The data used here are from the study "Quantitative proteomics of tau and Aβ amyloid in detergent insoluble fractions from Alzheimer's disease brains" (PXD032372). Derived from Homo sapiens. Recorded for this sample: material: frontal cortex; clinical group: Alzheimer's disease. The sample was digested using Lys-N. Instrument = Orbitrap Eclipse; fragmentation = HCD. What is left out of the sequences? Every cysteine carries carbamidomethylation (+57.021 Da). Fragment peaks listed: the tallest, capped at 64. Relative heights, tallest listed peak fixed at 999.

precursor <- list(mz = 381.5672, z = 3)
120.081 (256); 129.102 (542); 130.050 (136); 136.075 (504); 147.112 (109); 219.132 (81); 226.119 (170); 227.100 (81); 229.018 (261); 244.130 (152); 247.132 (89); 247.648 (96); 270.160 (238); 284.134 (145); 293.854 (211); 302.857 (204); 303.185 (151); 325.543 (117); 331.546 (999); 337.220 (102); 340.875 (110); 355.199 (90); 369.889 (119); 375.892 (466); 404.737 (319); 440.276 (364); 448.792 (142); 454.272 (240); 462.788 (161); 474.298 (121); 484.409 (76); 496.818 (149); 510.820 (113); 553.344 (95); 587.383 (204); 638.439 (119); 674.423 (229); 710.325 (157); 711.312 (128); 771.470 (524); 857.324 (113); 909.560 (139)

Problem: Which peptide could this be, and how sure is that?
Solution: KDKPSLRVIS
Estimated probability: 99%

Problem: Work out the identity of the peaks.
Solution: 219.132 y2, 474.298 y4, 587.383 y5, 674.423 y6, 771.470 y7, 244.130 b2, 462.788 b8(2+), 226.119 b2-H2O, 227.100 b2-NH3, 355.199 b3-NH3, 404.737 b7-NH3(2+), 454.272 b8-NH3(2+), 510.820 b9-NH3(2+), 375.892 precursor-NH3(3+), 553.344 int. PSLRV